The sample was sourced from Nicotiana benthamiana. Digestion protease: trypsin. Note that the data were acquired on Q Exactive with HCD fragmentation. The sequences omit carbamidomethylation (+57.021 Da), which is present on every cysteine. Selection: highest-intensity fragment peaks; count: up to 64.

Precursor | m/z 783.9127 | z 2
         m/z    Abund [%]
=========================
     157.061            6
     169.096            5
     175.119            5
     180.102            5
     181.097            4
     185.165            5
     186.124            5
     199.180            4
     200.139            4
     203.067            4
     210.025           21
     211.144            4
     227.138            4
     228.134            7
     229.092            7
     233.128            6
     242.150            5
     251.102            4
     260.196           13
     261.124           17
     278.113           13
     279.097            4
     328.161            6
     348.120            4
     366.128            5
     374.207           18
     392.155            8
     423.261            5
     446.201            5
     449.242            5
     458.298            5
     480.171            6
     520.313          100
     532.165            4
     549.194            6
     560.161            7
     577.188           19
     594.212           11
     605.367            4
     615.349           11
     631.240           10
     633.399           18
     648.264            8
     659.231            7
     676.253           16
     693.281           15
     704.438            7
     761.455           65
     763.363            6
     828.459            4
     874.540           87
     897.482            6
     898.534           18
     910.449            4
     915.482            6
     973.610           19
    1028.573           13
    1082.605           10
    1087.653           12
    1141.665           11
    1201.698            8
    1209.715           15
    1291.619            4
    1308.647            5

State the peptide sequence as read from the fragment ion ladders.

Taking the precursor at m/z 783.9127 with its charge of 2+, we get a neutral mass of 1565.811 Da.

y fragments, read from the C-terminus, starting with one water and one proton (19.018):
y2 260.196: +241.178 = a gap that fits K + L/I (order open)
y3 423.261: +163.065 = Y
y4 520.313: +97.052 = P
y5 633.399: +113.086 = L/I
y6 704.438: +71.039 = A
y7 761.455: +57.017 = G
y8 874.540: +113.085 = L/I
y9 973.610: +99.070 = V
y10 1087.653: +114.043 = N
y11 1201.698: +114.045 = N
End of the y ladder to MH+: 365.12 = an open gap

b ladder, read from the N-terminal end, beginning with a proton (1.007):
b2 203.067: +202.060 = a gap that fits A + M, or D + S (order open)
b3 366.128: +163.061 = Y
b4 480.171: +114.043 = N
b5 594.212: +114.041 = N
b6 693.281: +99.069 = V

The steps fix {202.060}YNNVLGALPY{241.178}, where a mass stands for residues that they leave open. L stands for leucine or isoleucine, which have the same mass.

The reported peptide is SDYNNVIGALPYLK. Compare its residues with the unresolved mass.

SD accounts for the 202.060 gap (calc. 202.059).
LK accounts for the 241.178 gap (calc. 241.179).
Whole peptide: calculated 1565.809 Da, measured 1565.811.

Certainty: high
Annotation: 203.07 -> b2; 211.14 -> int(LP); 229.09 -> int(NN); 233.13 -> int(PY-CO); 242.15 -> int(IGA); 251.10 -> int(DY-CO); 260.20 -> y2; 261.12 -> int(PY); 278.11 -> int(YN); 279.10 -> int(DY); 328.16 -> int(NNV); 348.12 -> b3-H2O; 366.13 -> b3; 374.21 -> int(LPY); 392.16 -> int(YNN); 423.26 -> y3; 480.17 -> b4; 520.31 -> y4; 577.19 -> b5-NH3; 594.21 -> b5; 633.40 -> y5; 676.25 -> b6-NH3; 693.28 -> b6; 704.44 -> y6; 761.46 -> y7; 874.54 -> y8; 973.61 -> y9; 1087.65 -> y10; 1201.70 -> y11